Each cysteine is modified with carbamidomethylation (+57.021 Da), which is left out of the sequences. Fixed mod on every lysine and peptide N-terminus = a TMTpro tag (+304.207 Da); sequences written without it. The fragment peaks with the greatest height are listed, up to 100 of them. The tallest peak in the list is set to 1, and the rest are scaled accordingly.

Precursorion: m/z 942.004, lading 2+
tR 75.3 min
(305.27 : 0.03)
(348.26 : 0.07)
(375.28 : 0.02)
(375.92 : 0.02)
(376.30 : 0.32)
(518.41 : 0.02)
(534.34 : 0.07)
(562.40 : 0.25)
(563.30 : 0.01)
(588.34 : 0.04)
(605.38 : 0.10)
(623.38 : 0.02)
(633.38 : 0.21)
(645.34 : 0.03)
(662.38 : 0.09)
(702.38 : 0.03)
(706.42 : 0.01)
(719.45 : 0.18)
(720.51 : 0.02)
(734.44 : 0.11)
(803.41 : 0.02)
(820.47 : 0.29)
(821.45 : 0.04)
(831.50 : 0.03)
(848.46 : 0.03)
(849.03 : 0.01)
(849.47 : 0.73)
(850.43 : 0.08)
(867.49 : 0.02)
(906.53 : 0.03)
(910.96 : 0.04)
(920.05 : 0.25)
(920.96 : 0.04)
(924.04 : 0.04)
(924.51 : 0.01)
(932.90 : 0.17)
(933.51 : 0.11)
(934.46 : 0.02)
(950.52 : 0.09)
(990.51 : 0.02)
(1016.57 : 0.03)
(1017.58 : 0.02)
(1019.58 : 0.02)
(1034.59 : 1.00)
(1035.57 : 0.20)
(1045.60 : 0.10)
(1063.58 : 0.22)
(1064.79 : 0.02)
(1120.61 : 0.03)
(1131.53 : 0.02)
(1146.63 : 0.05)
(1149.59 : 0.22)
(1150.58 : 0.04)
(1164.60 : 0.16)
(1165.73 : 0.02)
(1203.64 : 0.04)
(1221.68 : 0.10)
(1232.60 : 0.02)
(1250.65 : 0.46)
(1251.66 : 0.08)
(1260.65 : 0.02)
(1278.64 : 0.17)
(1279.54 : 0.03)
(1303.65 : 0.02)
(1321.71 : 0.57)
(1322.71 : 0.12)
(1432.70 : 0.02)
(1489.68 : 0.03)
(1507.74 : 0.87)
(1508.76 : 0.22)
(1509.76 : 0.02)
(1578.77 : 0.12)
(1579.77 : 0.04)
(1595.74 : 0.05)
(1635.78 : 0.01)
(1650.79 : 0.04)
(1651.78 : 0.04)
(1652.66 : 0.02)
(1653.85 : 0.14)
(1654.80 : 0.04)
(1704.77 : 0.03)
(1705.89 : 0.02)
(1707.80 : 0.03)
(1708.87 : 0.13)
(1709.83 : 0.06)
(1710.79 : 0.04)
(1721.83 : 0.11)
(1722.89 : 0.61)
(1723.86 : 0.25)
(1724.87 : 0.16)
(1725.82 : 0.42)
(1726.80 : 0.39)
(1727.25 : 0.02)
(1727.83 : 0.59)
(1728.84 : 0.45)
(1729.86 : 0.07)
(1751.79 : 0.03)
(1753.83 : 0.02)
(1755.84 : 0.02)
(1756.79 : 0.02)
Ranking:
* AWATDTITGGPGYIR, probability 0.99
Molecular formula: C79[13C]7H132N20[15N]2O25
Theoretical neutral mass: 1881.9910 Da
Share of listed intensity explained: 65%
Bonds covered: 13 of 14
Protein match: Oligopeptide ABC transporter, periplasmic oligopeptide-binding protein OppA (KY5_5630, A0A291QGG7)
Position in protein: 152-166
Precursor neutral mass: 1881.993 Da
Fragment annotation:
y10 1034.59
y14 1507.74
b5 849.47
y13 1321.71
y12 1250.65
b1 376.30
y8 820.47
b2 562.40
b7 1063.58
y14 isotope 1508.76
y11 1149.59
b3 633.38
y10 isotope 1035.57
y7 719.45
b10 1278.64
parent-H2O++ 932.90
b8 1164.60
b14 1708.87
b13-NH3 1578.77
y13 isotope 1322.71
y9 933.51
b4 734.44
b7-H2O 1045.60
b9 1221.68
y5 or a3 605.38
b6 950.52
y6 662.38
y12 isotope 1251.66
b5 isotope 850.43
a1 348.26
a2 534.34
b14 isotope 1709.83
b13 1595.74
b8-H2O 1146.63
b9-H2O 1203.64
y5-NH3 588.34
b13-NH3 isotope 1579.77
y11 isotope 1150.58
y10-H2O 1016.57
y6-NH3 645.34
y7-NH3 702.38
y14-H2O 1489.68
b5-H2O 831.50
b10 isotope 1279.54
y13-H2O 1303.65
b12 1432.70
y8-NH3 803.41
y7 isotope 720.51
y12-H2O 1232.60
b8 isotope 1165.73
b10-H2O 1260.65
y9 isotope 934.46
b2 isotope 563.30

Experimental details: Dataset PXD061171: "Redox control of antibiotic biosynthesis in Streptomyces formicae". Source species: Streptomyces formicae. Sample conditions: material: whole-cell biomass; medium: SFM agar; time: 5 days growth. Peptides were produced with trypsin as the protease. Setup: Orbitrap Eclipse, CID. Fragment m/z values are accurate only to about 0.5.